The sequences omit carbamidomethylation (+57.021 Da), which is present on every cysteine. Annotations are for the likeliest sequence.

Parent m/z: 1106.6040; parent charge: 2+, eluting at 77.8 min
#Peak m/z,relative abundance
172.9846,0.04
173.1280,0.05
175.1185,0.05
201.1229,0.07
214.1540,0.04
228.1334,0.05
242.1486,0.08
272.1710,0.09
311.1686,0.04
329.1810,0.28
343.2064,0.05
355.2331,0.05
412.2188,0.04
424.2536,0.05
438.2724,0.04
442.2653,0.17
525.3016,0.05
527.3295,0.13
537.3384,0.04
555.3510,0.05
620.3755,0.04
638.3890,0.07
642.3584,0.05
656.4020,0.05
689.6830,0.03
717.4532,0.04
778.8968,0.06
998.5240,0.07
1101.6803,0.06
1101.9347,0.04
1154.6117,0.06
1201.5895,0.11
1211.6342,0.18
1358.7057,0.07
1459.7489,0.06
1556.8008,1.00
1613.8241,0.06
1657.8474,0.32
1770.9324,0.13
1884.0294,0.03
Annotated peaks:
1556.8008,y15
1657.8474,y16
329.1810,b3
1211.6342,y12
442.2653,b4
527.3295,y5
1770.9324,y17
272.1710,y2
242.1486,int. QL
201.1229,b2
1358.7057,y13
638.3890,b6-H2O
998.5240,y9
1154.6117,y11
1459.7489,y14
656.4020,b6
175.1185,y1
424.2536,b4-H2O
173.1280,a2
355.2331,int. QLL
343.2064,y3
228.1334,int. VQ
555.3510,b5
642.3584,y6
537.3384,b5-H2O
214.1540,int. QL-CO
311.1686,b3-H2O
1884.0294,y18
Match: TVQLLTPTFGGVNLEDIAAPR (0.99)
PTMs: none
Elemental formula: C99H162N26O31
Precursor mass error: +1.6 ppm
Share of listed intensity explained: 85%
Neutral mass: 2211.193 Da

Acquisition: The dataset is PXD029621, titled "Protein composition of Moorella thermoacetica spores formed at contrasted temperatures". The origin of the sample is Moorella thermoacetica ATCC 39073. Sample details: strain: ATCC 39073; material: spores; treatment: sporulation at 55 °C; medium: meat liver agar; extract: total spore protein extract. The proteins were cleaved with trypsin. Peptides were fragmented with HCD and the spectra were recorded on Exactive Plus.